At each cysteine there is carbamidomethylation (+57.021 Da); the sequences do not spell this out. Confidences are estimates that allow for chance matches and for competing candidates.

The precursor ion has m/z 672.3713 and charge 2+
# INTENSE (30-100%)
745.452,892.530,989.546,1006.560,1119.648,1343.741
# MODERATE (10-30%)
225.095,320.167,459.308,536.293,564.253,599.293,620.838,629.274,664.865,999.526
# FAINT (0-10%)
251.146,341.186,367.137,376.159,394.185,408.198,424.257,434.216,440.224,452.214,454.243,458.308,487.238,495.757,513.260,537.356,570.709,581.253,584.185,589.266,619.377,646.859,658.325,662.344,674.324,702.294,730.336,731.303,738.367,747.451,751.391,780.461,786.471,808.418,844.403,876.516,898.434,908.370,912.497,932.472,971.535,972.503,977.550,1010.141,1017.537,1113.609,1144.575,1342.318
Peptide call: SHLNFSSLLIGR
Chance of being right: 99%
Elemental formula: C60H98N18O17 | Precursor error: -5.7 ppm | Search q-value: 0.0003 | Organism: Mus musculus | Residues whose order the peaks leave open: S1-H2, S6-L8, I10-R12
Ions assigned:
225.095 → b2
320.167 → b3-H2O
434.216 → b4-H2O
458.308 → y4
599.293 → b5
745.452 → y7
892.530 → y8
989.546 → y9-NH3
999.526 → b9
1006.560 → y9
1119.648 → y10
1343.741 → p

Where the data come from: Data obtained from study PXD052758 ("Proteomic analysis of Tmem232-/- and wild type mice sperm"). Organism(s): Mus musculus. Protease for the digest: trypsin. Acquired on timsTOF Pro. Note that fragments of known charge are reported as if singly charged.